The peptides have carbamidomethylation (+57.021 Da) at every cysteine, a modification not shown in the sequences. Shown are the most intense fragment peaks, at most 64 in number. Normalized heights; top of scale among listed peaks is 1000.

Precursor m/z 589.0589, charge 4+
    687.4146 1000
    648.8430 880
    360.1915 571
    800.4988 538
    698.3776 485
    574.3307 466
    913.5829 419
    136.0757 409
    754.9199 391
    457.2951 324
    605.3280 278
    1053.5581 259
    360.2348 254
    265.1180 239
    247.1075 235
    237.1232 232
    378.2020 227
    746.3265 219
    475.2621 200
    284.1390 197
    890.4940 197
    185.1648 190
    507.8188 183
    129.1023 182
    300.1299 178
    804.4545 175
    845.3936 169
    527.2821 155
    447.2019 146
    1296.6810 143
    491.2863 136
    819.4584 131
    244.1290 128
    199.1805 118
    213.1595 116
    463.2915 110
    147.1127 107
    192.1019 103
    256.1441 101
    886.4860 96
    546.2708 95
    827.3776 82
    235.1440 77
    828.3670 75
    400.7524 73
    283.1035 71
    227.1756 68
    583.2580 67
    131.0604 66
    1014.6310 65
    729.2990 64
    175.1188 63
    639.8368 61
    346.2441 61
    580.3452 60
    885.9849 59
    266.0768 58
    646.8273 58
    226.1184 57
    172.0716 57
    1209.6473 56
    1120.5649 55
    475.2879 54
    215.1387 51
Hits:
1. NGQPWYVLVSGVYASKEEAKK	99%
Modifications: none; Elemental formula: C108H165N27O32; Precursor error: -2.1 ppm; Cleavages seen: 14 of 20; From protein: Cell division protein DamX (damX, Q8X826); Residues: 381-401
Annotated peaks: y12^2+ (648.8430) | y13^2+ (698.3776) | Imm-Y (136.0757) | y14^2+ (754.9199) | y11^2+ (605.3280) | y9 (1053.5581) | b6 (746.3265) | y8 (890.4940) | y1-H2O (129.1023) | b3 (300.1299) | y15^2+ (804.4545) | b7 (845.3936) | y9^2+ (527.2821) | internal-PWY (447.2019) | y12 (1296.6810) | y7 (819.4584) | internal-VSG (244.1290) | y1 (147.1127) | y16^2+ isotope (886.4860) | internal-PWYV (546.2708) | b7-H2O (827.3776) | b7-NH3 (828.3670) | b3-NH3 (283.1035) | b5 (583.2580) | b6-NH3 (729.2990) | y12-H2O^2+ (639.8368) | y3 (346.2441) | y16^2+ (885.9849) | internal-VSG-H2O (226.1184) | b2 (172.0716) | y11 (1209.6473) | y4 (475.2879)

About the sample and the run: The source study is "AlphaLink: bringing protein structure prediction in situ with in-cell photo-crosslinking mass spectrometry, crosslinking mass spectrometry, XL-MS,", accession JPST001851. This sample is of Escherichia coli origin. Escherichia coli K12 cells were grown with the photo-reactive amino acid photo-leucine and UV crosslinked in vivo; the membrane fraction was digested and crosslinked peptides enriched by strong cation exchange and size-exclusion chromatography. The crosslinks serve as distance restraints for AlphaLink, a modified AlphaFold2 that integrates experimental contacts into structure prediction. Experimental condition: run type: fraction series; strain: K12; material: cells; treatment: photo-leucine labelling and in-cell UV crosslinking; dose: 0.75 mM photo-leucine; time: 22 h growth; medium: M9 minimal medium with 0.2% glucose; extract: membrane fraction, crosslinked peptides enriched by SCX and SEC; fraction: SCX20_SEC10. Peptides were generated by digestion with trypsin. Acquisition instrument: Orbitrap Fusion Lumos.